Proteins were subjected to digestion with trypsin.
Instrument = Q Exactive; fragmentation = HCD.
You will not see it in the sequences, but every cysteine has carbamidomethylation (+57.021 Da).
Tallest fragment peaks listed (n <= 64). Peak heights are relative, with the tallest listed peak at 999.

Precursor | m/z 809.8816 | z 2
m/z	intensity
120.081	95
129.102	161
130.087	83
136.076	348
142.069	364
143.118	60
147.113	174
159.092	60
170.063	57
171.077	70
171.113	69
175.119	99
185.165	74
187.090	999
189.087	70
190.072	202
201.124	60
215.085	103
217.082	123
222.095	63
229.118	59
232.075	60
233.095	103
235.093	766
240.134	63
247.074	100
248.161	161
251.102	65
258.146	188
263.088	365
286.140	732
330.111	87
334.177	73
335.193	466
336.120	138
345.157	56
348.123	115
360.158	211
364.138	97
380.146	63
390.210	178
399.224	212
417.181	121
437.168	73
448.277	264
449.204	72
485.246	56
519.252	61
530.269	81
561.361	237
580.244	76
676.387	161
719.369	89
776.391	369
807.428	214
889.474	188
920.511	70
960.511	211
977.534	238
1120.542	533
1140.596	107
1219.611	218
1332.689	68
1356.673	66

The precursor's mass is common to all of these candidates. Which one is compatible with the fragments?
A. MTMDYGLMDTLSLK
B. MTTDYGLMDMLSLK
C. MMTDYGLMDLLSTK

Result: C, MMTDYGLMDLLSTK. Matches (b and y ions) = 9 for A, 2 for B and 13 for C.

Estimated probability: 99%
Identified fragments:
129.102: y1-H2O
130.087: y1-NH3
136.076: Imm-Y
147.113: y1
235.093: a2
248.161: y2
263.088: b2
330.111: internal-MTD-H2O
334.177: internal-YGL
335.193: y3
336.120: internal-DYG
348.123: internal-MTD
360.158: internal-LMD
364.138: b3
380.146: internal-TDY
417.181: internal-GLMD
437.168: internal-TDYG
448.277: y4
449.204: internal-DYGL
561.361: y5
676.387: y6
807.428: y7
920.511: y8
960.511: y9-NH3
977.534: y9
1140.596: y10
1356.673: y12